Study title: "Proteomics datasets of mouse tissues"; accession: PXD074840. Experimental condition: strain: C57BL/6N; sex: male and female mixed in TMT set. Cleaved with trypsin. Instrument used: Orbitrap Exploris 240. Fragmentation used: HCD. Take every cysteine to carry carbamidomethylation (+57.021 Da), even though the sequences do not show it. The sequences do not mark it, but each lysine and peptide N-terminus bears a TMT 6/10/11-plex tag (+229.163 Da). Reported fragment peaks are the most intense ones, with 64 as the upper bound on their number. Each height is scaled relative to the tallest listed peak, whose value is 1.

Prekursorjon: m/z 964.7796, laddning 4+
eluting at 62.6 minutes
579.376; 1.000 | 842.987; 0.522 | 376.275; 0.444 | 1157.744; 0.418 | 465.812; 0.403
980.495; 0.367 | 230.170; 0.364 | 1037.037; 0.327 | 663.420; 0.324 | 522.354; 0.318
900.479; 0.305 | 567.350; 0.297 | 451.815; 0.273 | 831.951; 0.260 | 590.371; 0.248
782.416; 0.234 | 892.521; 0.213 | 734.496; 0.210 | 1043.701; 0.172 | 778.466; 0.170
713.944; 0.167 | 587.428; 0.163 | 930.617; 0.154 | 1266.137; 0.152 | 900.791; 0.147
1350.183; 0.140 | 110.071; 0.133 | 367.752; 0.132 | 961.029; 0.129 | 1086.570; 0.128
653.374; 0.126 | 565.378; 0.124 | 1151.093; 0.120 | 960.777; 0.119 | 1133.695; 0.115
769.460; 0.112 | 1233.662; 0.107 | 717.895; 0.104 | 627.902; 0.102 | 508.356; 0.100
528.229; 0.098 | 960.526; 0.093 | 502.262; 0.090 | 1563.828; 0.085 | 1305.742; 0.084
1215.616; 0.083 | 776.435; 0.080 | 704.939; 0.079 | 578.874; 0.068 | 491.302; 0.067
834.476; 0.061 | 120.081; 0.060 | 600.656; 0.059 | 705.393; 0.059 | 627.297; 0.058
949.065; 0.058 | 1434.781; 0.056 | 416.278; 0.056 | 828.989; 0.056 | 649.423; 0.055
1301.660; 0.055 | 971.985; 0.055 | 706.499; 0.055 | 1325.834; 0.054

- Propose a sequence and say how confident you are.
  1. KFPVLNPATEEVICHVEEGDKADVDK (near certain, 99%)

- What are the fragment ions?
    376.275 y1
  491.302 y2
  590.371 y3
  705.393 y4
  776.435 y5
  1133.695 y6
  567.350 y6 2+
  1305.742 y8
  653.374 y8 2+
  1434.781 y9
  717.895 y9 2+
  1563.828 y10
  782.416 y10 2+
  831.951 y11 2+
  900.479 y12 2+
  600.656 y12 3+
  980.495 y13 2+
  1037.037 y14 2+
  1086.570 y15 2+
  1151.093 y16 2+
  1215.616 y17 2+
  1266.137 y18 2+
  1301.660 y19 2+
  1350.183 y20 2+
  587.428 b1
  734.496 b2
  367.752 b2 2+
  416.278 b3 2+
  930.617 b4
  465.812 b4 2+
  1043.701 b5
  522.354 b5 2+
  1157.744 b6
  579.376 b6 2+
  627.902 b7 2+
  1325.834 b8
  663.420 b8 2+
  713.944 b9 2+
  778.466 b10 2+
  842.987 b11 2+
  892.521 b12 2+
  949.065 b13 2+
  971.985 y13-NH3 2+
  704.939 b9-H2O 2+
  769.460 b10-H2O 2+
  834.476 b11-NH3 2+
  706.499 a2
  960.526 parent-NH3 4+
  528.229 PATEE internal
  627.297 PATEEV internal
  110.071 imm. H
  120.081 imm. F
  230.170 tag ion
  960.777 parent-NH3 4+ isotope
  961.029 parent-NH3 4+ 2nd isotope

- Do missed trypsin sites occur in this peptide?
  2, after K1 and K21.

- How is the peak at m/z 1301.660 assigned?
  The peak at m/z 1301.660 is y19 2+: the last 19 residues (ATEEVICHVEEGDKADVDK), charge 2+.